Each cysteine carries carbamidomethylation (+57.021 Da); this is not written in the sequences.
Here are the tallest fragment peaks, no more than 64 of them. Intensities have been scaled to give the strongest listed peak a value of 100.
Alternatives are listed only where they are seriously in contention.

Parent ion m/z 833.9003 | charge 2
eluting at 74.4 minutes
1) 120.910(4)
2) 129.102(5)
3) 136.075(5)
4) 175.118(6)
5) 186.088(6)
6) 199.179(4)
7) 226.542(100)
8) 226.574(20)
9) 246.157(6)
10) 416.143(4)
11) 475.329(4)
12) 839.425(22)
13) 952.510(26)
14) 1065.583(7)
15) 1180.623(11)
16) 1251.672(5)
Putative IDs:
* ANDDADILSLTYEAR (99%)
Molecular formula: C70H111N19O28 | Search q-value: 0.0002 | Protein: DNA sliding clamp PCNA (FOMPIDRAFT_1168664, S8DW16) | Position in protein: 92-106 | Precursor neutral mass: 1665.786 Da | Residues whose order the peaks leave open: A1-N2, S9-E13
Peak assignments: 175.118 (y(1) +R); 246.157 (y(2) +A); 839.425 (y(7)); 952.510 (y(8) +L); 1065.583 (y(9) +I); 1180.623 (y(10) +D); 1251.672 (y(11) +A); 186.088 (b(2) +AN); 416.143 (b(4) +DD); 136.075 (immonium Y)

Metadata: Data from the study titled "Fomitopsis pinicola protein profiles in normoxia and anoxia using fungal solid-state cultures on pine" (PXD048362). The sample comes from Fomitopsis pinicola. Protease for the digest: trypsin. Tandem mass spectra were obtained on Orbitrap Exploris 480.